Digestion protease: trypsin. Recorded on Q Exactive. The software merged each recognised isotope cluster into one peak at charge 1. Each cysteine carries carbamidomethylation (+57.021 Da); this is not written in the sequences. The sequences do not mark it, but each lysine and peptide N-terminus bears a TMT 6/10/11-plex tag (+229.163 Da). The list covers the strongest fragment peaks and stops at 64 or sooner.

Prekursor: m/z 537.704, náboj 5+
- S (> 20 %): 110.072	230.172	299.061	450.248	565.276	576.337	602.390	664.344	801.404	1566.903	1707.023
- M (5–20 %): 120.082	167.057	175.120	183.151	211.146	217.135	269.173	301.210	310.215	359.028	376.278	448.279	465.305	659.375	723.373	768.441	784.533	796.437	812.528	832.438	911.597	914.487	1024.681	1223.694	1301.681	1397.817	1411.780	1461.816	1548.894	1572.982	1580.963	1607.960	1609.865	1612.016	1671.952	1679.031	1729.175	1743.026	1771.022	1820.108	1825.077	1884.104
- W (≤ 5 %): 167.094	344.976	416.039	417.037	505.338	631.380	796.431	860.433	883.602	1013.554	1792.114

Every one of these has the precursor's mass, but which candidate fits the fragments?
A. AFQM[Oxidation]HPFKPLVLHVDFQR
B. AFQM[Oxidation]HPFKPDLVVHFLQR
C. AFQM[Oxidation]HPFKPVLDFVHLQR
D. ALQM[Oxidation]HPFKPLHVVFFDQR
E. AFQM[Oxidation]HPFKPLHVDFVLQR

AFQM[Oxidation]HPFKPLVLHVDFQR, choice A.

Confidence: 0.99
What each peak is: 110.072 is Imm-H; 120.082 is Imm-F; 175.120 is y1; 183.151 is internal PL-CO; 211.146 is internal PL; 230.172 is whole tag; 301.210 is b1; 310.215 is internal PLV; 448.279 is b2; 450.248 is y3; 505.338 is internal FK; 565.276 is y4; 576.337 is b3; 602.390 is internal PFK; 659.375 is b4-CH4SO; 664.344 is y5; 723.373 is b4; 796.437 is b5-CH4SO; 801.404 is y6; 812.528 is internal PFKPL; 832.438 is a5; 860.433 is b5; 911.597 is internal PFKPLV; 914.487 is y7; 1013.554 is y8; 1223.694 is y10; 1397.817 is b8-CH4SO; 1461.816 is b8; 1580.963 is y11; 1607.960 is b10-CH4SO; 1671.952 is b10; 1707.023 is b11-CH4SO; 1743.026 is a11; 1771.022 is b11; 1820.108 is b12-CH4SO; 1825.077 is y13; 1884.104 is b12